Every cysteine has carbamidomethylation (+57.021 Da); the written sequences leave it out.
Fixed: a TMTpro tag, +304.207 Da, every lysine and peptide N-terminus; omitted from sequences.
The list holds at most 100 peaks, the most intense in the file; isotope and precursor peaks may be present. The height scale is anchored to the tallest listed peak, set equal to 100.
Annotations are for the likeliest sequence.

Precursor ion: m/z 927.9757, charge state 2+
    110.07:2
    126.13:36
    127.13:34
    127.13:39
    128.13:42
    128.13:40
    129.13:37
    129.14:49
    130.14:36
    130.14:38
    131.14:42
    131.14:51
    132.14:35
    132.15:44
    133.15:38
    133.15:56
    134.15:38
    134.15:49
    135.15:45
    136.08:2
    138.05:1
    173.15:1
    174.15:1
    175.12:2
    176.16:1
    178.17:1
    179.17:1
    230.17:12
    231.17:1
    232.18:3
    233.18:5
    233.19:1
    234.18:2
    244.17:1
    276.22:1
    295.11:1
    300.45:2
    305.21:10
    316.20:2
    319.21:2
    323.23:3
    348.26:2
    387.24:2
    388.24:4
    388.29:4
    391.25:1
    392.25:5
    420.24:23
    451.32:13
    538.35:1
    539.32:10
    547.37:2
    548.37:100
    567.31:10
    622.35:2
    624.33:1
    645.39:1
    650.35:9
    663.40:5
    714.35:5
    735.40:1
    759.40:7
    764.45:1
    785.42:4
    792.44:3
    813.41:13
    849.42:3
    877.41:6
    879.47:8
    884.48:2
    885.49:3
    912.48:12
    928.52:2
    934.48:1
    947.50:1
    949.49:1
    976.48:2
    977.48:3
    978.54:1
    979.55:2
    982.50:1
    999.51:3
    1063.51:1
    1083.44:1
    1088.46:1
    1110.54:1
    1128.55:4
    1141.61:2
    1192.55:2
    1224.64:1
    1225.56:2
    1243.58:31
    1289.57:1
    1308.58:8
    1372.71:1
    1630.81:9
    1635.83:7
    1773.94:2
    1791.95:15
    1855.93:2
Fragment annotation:
m/z 451.32: y1
m/z 548.37: y2
m/z 663.40: y3
m/z 792.44: y4
m/z 879.47: y5
m/z 978.54: y6
m/z 1141.61: y7
m/z 420.24: b1
m/z 567.31: b2
m/z 714.35: b3
m/z 877.41: b4
m/z 976.48: b5
m/z 1063.51: b6
m/z 1192.55: b7
m/z 645.39: y3-H2O
m/z 1224.64: y8-CH4SO
m/z 650.35: b3-CH4SO
m/z 813.41: b4-CH4SO
m/z 912.48: b5-CH4SO
m/z 999.51: b6-CH4SO
m/z 1128.55: b7-CH4SO
m/z 1243.58: b8-CH4SO
m/z 1289.57: b8-H2O
m/z 392.25: a1
m/z 539.32: a2
m/z 849.42: a4
m/z 295.11: int FM(ox)
m/z 136.08: imm Y
m/z 305.21: whole tag
m/z 126.13: reporter
m/z 127.13: reporter
m/z 127.13: reporter
m/z 128.13: reporter
m/z 128.13: reporter
m/z 129.13: reporter
m/z 129.14: reporter
m/z 130.14: reporter
m/z 130.14: reporter
m/z 131.14: reporter
m/z 131.14: reporter
m/z 132.14: reporter
m/z 132.15: reporter
m/z 133.15: reporter
m/z 133.15: reporter
m/z 134.15: reporter
m/z 134.15: reporter
m/z 135.15: reporter
Candidate sequences:
#1 DFM(ox)YVSQ(deam)DPK (0.99)
Modifications: oxidation on M3 and deamidation on Q7
Elemental formula: C71[13C]14H129N13[15N]4O26S
Calculated mass: 1853.9366 Da
Backbone bonds with an ion: 9 of 9
Source protein: Trifunctional enzyme subunit beta, mitochondrial (HADHB, P55084)
Protein's organism: Homo sapiens

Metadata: Sample source (organism): Homo sapiens. Digest: trypsin. The spectra were recorded on Q Exactive HF-X. Peaks come from MaxQuant's processed lists, in which most multiply charged fragments are given as 1+.